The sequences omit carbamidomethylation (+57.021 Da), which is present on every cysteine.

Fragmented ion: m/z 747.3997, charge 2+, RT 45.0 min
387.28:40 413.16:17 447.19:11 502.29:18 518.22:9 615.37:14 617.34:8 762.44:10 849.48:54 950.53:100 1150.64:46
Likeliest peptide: DVESLTSFLN[+0.9840]LVR
Certainty: 98%
Other possibilities: -
PTMs: deamidation on N10; Formula: C66H108N16O23; Theoretical neutral mass: 1492.7773 Da; Precursor mass error: +5.0 ppm; Matched intensity: 91%; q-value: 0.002
Fragment ions:
387.28	y3
413.16	b4-H2O
502.29	y4
615.37	y5
762.44	y6
849.48	y7
950.53	y8
1150.64	y10

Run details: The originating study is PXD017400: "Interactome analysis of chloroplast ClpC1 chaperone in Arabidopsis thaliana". The sample analysed here came from Arabidopsis thaliana. Recorded for this sample: material: rosette leaf, StrepTactin affinity eluate. Digestion enzyme: trypsin. Acquisition was done on Q Exactive.